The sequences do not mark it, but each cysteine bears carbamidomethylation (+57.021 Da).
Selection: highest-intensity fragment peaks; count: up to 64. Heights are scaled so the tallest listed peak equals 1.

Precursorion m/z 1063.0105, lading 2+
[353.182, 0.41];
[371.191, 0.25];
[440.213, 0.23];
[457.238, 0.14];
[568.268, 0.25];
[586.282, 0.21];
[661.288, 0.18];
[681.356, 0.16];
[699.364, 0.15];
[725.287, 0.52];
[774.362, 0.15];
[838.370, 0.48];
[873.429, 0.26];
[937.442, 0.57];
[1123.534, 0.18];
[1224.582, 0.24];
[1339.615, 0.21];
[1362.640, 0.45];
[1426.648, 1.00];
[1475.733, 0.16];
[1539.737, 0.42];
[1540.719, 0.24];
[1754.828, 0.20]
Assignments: [(725.287, "y6"), (838.370, "y7 +L"), (937.442, "y8 +V"), (1123.534, "y10 +SV"), (1224.582, "y11 +T"), (1339.615, "y12 +D"), (1426.648, "y13 +S"), (1539.737, "y14 +I"), (1754.828, "y16 +SQ"), (371.191, "b3 +ELQ"), (586.282, "b5 +SQ"), (699.364, "b6 +I"), (661.288, "y6-CH4SO"), (1362.640, "y13-CH4SO"), (1475.733, "y14-CH4SO"), (353.182, "b3-H2O"), (440.213, "b4-H2O"), (568.268, "b5-H2O"), (681.356, "b6-H2O"), (457.238, "int(LQSQ)")]
Candidate sequences: {"ELQSQISDTSVVLSM(+15.99)DNSR": "very high, 99%"}
Modified residues: oxidation on M15
Formula: C85H145N25O36S
Monoisotopic mass: 2124.0005 Da
Error: +2.8 ppm
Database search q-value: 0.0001
Residues whose order the peaks leave open: E1-Q3, S4-Q5, S10-V11, S14-R19

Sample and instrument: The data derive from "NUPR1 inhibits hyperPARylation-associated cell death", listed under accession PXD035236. Species: Homo sapiens. Digestion: trypsin. Run on Q Exactive Plus, fragmented with HCD.